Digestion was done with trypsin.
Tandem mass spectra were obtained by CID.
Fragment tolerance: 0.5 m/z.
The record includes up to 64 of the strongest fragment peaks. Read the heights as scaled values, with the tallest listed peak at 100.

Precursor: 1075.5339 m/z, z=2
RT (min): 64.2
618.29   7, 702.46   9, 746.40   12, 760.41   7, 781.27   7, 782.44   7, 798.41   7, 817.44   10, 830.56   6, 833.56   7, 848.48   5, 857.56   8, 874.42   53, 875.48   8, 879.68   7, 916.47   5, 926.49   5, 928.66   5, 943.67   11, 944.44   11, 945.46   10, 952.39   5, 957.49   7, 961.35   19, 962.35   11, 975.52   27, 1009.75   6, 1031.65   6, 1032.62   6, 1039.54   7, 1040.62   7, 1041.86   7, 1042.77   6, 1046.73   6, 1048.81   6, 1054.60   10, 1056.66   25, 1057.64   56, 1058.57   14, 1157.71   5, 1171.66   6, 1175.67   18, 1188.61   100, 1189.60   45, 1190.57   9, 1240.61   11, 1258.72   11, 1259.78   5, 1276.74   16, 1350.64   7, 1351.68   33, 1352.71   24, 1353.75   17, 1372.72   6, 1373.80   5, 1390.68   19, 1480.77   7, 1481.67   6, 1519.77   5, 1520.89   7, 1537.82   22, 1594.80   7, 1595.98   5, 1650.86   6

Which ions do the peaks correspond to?
618.29 y5; 746.40 y6 +Q; 817.44 y7 +A; 1390.68 y13; 1537.82 y14 +F; 1650.86 y15 +I; 760.41 b7; 1372.72 y13-H2O; 1519.77 y14-H2O; 1056.66 b10-H2O; 1057.64 b10-NH3; 1258.72 b12-H2O; 874.42 y8 or b8; 975.52 y9 or b9; 1175.67 y11 or b11; 1276.74 y12 or b12; 1259.78 b12-H2O+i; 1373.80 y13-H2O+i

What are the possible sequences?
AAEEVIFNTVTTGAQNDIEK (confidence 99%)

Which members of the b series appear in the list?
b7.

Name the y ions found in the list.
y5, y6, y7, y13, y14 and y15.

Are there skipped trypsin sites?
Missed sites: 0.

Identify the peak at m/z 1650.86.
m/z 1650.86 represents y15, namely the last 15 residues (IFNTVTTGAQNDIEK), charge 1+.